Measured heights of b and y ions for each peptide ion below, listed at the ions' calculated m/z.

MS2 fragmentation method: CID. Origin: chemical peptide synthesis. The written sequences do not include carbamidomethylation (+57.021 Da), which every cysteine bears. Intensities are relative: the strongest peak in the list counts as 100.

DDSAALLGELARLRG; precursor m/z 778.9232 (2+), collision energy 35
663.896 : 100 [y13 2+]
721.410 : 58 [y14 2+]
685.447 : 5 [y6]
741.407 : 5 [b14 2+]
871.511 : 3 [y8]
460.167 : 2 [b5]
573.251 : 2 [b6]
584.862 : 2 [y11 2+]
686.336 : 2 [b7]
620.380 : 2 [y12 2+]
345.224 : 2 [y3]
872.400 : 2 [b9]
984.595 : 2 [y9]
549.343 : 2 [y10 2+]
492.801 : 1 [y9 2+]
1212.622 : 1 [b12]
1097.679 : 1 [y10]
743.357 : 1 [b8]
985.484 : 1 [b10]
436.259 : 1 [y8 2+]
572.363 : 1 [y5]
389.130 : 1 [b4]
318.093 : 1 [b3]
814.489 : 1 [y7]
1168.716 : 1 [y11]
1325.706 : 1 [b13]
1056.521 : 1 [b11]
501.326 : 1 [y4]
1326.785 : 1 [y13]
606.815 : 1 [b12 2+]
407.748 : 1 [y7 2+]
232.140 : 1 [y2]
231.061 : 1 [b2]
1239.753 : 1 [y12]
1441.812 : 1 [y14]

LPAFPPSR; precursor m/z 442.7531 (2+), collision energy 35
386.211 : 100 [y7 2+]
456.257 : 69 [y4]
674.362 : 33 [y6]
429.250 : 31 [b4]
175.119 : 20 [y1]
603.325 : 18 [y5]
623.355 : 11 [b6]
211.144 : 10 [b2]
228.632 : 8 [y4 2+]
282.181 : 8 [b3]
771.415 : 4 [y7]
359.204 : 4 [y3]
302.166 : 1 [y5 2+]
526.302 : 1 [b5]
337.685 : 1 [y6 2+]
710.387 : 1 [b7]
262.151 : 1 [y2]

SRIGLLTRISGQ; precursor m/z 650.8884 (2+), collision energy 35
577.854 : 100 [b11 2+]
1057.636 : 72 [y10]
944.552 : 68 [y9]
774.447 : 53 [y7]
449.285 : 48 [b8 2+]
661.363 : 33 [y6]
640.414 : 28 [b6]
244.140 : 24 [b2]
527.330 : 22 [b5]
560.315 : 20 [y5]
887.531 : 16 [y8]
741.462 : 15 [b7]
607.372 : 12 [y11 2+]
549.343 : 12 [b10 2+]
505.827 : 7 [b9 2+]
291.130 : 7 [y3]
204.098 : 7 [y2]
414.246 : 6 [b4]
357.224 : 6 [b3]
1154.700 : 6 [b11]
404.214 : 5 [y4]
371.235 : 3 [b7 2+]
529.322 : 2 [y10 2+]
897.563 : 2 [b8]
472.780 : 1 [y9 2+]
444.269 : 1 [y8 2+]
1010.647 : 1 [b9]
331.185 : 1 [y6 2+]
1097.679 : 1 [b10]

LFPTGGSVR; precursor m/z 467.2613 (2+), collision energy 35
337.185 : 100 [y7 2+]
673.363 : 49 [y7]
261.160 : 19 [b2]
475.262 : 3 [y5]
576.310 : 2 [y6]
410.719 : 2 [y8 2+]
418.241 : 1 [y4]
820.431 : 1 [y8]
516.282 : 1 [b5]
358.213 : 1 [b3]
573.303 : 1 [b6]
759.404 : 1 [b8]
175.119 : 1 [y1]
361.219 : 1 [y3]
288.659 : 1 [y6 2+]
274.187 : 1 [y2]
660.335 : 1 [b7]
238.135 : 1 [y5 2+]
209.624 : 1 [y4 2+]

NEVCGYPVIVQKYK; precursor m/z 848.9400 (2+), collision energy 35
974.603 : 100 [y8]
727.397 : 49 [y12 2+]
1354.719 : 35 [y11]
677.863 : 34 [y11 2+]
1194.688 : 31 [y10]
665.398 : 24 [y5]
778.482 : 15 [y6]
723.277 : 15 [b6]
343.161 : 14 [b3]
566.330 : 11 [y4]
1137.667 : 10 [y9]
1032.482 : 6 [b9]
820.329 : 6 [b7]
1453.787 : 6 [y12]
919.398 : 5 [b8]
310.176 : 5 [y2]
438.271 : 5 [y3]
1131.550 : 4 [b10]
791.919 : 4 [y13 2+]
503.192 : 3 [b4]
1259.609 : 3 [b11]
244.093 : 3 [b2]
877.551 : 3 [y7]
597.848 : 3 [y10 2+]
560.213 : 2 [b5]
1387.704 : 2 [b12]
1550.767 : 2 [b13]
439.279 : 1 [y7 2+]
694.356 : 1 [b12 2+]
569.337 : 1 [y9 2+]
1582.830 : 1 [y13]

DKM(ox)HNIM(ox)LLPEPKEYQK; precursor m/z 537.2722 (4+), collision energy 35
396.716 : 100 [y6 2+]
696.366 : 44 [y11 2+]
528.224 : 44 [b4]
564.781 : 33 [b9 2+]
634.987 : 31 [y15 3+]
508.239 : 31 [b8 2+]
509.764 : 30 [y8 2+]
677.685 : 30 [y16 3+]
677.828 : 30 [b11 2+]
622.848 : 28 [y10 2+]
567.277 : 16 [y4]
566.306 : 16 [y9 2+]
502.274 : 15 [y12 3+]
1018.520 : 11 [y8]
752.908 : 10 [y12 2+]
378.179 : 10 [b6 2+]
792.425 : 10 [y6]
642.266 : 9 [b5]
451.697 : 8 [b7 2+]
321.637 : 8 [b5 2+]
667.325 : 7 [b16 3+]
339.161 : 7 [b8 3+]
695.372 : 6 [y5]
464.579 : 6 [y11 3+]
1128.554 : 5 [b9]
585.975 : 5 [y14 3+]
438.235 : 5 [y3]
613.307 : 5 [b10 2+]
527.271 : 5 [b13 3+]
484.572 : 5 [b12 3+]
244.129 : 5 [b2]
726.355 : 4 [b12 2+]
275.171 : 4 [y2]
755.350 : 3 [b6]
264.813 : 2 [y6 3+]
307.827 : 2 [y7 3+]
452.221 : 2 [b11 3+]
570.285 : 2 [b14 3+]
340.178 : 2 [y8 3+]
391.165 : 2 [b3]
409.207 : 2 [b10 3+]
936.455 : 2 [b15 2+]
902.386 : 1 [b7]
809.929 : 1 [y13 2+]
790.402 : 1 [b13 2+]
878.459 : 1 [y14 2+]
348.190 : 1 [y5 2+]
1000.484 : 1 [b16 2+]
284.142 : 1 [y4 2+]
1015.470 : 1 [b8]
301.467 : 1 [b7 3+]
232.462 : 1 [y5 3+]
1131.604 : 1 [y9]
252.455 : 1 [b6 3+]
951.976 : 1 [y15 2+]
921.468 : 1 [y7]
540.289 : 1 [y13 3+]
1225.607 : 1 [b10]
1354.649 : 1 [b11]
1244.688 : 1 [y10]
176.746 : 1 [b4 3+]

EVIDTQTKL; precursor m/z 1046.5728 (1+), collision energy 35
590.351 : 100 [y5]
787.383 : 62 [b7]
705.378 : 48 [y6]
818.462 : 39 [y7]
915.478 : 32 [b8]
686.336 : 29 [b6]
558.277 : 25 [b5]
489.303 : 17 [y4]
917.530 : 15 [y8]
361.245 : 10 [y3]
457.229 : 9 [b4]
342.202 : 3 [b3]

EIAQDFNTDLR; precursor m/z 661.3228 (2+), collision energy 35
880.416 : 100 [y7]
540.259 : 53 [y9 2+]
618.321 : 48 [y5]
765.389 : 47 [y6]
504.278 : 43 [y4]
504.741 : 43 [y8 2+]
1079.512 : 40 [y9]
288.203 : 23 [y2]
1008.474 : 23 [y8]
403.230 : 14 [y3]
1034.443 : 11 [b9]
557.257 : 7 [b5]
243.134 : 5 [b2]
704.325 : 5 [b6]
442.230 : 4 [b4]
314.171 : 4 [b3]
818.368 : 4 [b7]
1147.527 : 3 [b10]
596.801 : 3 [y10 2+]
919.416 : 3 [b8]
383.198 : 1 [y6 2+]
440.712 : 1 [y7 2+]
1192.596 : 1 [y10]
309.664 : 1 [y5 2+]

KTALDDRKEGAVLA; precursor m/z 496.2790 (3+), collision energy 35
479.769 : 100 [y9 2+]
679.867 : 55 [y13 2+]
529.285 : 27 [b9 2+]
529.298 : 27 [b5]
642.849 : 16 [b12 2+]
699.391 : 14 [b13 2+]
629.344 : 12 [y12 2+]
422.256 : 6 [y8 2+]
203.139 : 3 [y2]
593.315 : 3 [b11 2+]
593.825 : 3 [y11 2+]
644.325 : 2 [b6]
464.764 : 1 [b8 2+]
414.271 : 1 [b4]
557.796 : 1 [b10 2+]
843.505 : 1 [y8]
230.150 : 1 [b2]
687.404 : 1 [y7]
537.283 : 1 [y10 2+]
400.717 : 1 [b7 2+]
430.266 : 1 [y5]
302.207 : 1 [y3]
1057.564 : 1 [b9]
559.309 : 1 [y6]
800.426 : 1 [b7]
928.521 : 1 [b8]
301.187 : 1 [b3]
151.097 : 1 [b3 2+]
344.205 : 1 [y7 2+]
265.153 : 1 [b5 2+]
373.245 : 1 [y4]
958.532 : 1 [y9]
1114.585 : 1 [b10]
322.666 : 1 [b6 2+]
1186.643 : 1 [y11]
1073.559 : 1 [y10]